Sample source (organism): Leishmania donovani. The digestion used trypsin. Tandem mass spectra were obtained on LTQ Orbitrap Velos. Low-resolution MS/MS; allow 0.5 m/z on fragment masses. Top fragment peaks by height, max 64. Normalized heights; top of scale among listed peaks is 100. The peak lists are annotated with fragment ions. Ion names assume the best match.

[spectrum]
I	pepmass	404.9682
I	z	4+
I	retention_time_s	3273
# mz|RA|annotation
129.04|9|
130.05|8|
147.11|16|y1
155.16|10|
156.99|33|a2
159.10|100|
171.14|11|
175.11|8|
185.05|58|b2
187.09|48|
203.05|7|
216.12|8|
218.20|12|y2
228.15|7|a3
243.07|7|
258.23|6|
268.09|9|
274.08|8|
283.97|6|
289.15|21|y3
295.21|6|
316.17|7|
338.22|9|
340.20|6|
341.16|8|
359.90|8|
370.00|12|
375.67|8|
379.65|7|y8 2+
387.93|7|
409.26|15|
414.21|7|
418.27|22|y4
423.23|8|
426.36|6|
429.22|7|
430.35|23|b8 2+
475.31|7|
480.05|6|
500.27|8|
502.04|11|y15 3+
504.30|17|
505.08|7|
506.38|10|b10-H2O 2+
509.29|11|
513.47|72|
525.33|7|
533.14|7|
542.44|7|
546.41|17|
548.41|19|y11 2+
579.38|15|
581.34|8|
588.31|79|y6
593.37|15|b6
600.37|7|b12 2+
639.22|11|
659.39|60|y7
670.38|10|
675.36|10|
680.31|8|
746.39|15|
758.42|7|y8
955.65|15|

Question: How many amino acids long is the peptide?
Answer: It contains 16 residues.

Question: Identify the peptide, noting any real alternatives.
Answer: LAAEHAEHVAGLEAAK, probability 0.99

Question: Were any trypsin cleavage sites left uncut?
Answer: Missed cleavages: none.

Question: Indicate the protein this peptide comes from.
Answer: Uncharacterized protein (CGC20_10255, A0A504YCQ4), residues 152 to 167; number of other genes with the same peptide: 4.

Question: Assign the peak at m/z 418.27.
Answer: The signal at m/z 418.27 is annotated y4: the last 4 residues (EAAK), charge 1+.

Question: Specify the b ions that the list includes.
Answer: b2, b6, b8 and b12.